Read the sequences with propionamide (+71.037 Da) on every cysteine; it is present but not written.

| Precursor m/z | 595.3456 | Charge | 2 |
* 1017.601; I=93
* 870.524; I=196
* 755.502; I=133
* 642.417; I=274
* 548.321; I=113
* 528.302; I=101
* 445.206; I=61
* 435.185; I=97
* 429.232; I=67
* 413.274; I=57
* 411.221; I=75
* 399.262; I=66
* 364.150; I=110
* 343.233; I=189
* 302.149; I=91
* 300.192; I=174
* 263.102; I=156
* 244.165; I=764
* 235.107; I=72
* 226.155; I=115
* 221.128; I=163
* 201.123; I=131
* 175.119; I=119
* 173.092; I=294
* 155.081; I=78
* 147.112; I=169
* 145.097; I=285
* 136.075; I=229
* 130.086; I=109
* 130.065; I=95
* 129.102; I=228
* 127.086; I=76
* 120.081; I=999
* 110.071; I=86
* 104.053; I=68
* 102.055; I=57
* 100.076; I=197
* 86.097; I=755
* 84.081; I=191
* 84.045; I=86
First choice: ATFDISLVVPK, 99%
Elemental formula: C56H92N12O16
Precursor error: +1.0 ppm
Share of listed intensity explained: 79%
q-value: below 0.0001
Peaks accounted for:
84.081,imm K-NH3
86.097,imm L/I
120.081,imm F
129.102,y1-H2O
130.086,y1-NH3
145.097,a2
147.112,y1
155.081,b2-H2O
173.092,b2
201.123,internal-IS
226.155,y2-H2O
235.107,internal-FD-CO
244.165,y2
263.102,internal-FD
300.192,internal-SLV
302.149,b3-H2O
343.233,y3
364.150,internal-TFD
399.262,internal-SLVV
413.274,internal-ISLV
429.232,internal-DISL
435.185,b4
642.417,y6
755.502,y7
870.524,y8
1017.601,y9

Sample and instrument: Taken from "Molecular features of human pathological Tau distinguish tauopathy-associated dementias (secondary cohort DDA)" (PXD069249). The biological material was derived from Homo sapiens. Conditions of this sample: material: brain tissue, Brodmann area 39; extract: sarkosyl-insoluble fraction; clinical group: progressive supranuclear palsy. Protease: trypsin. Acquisition: HCD on Q Exactive HF.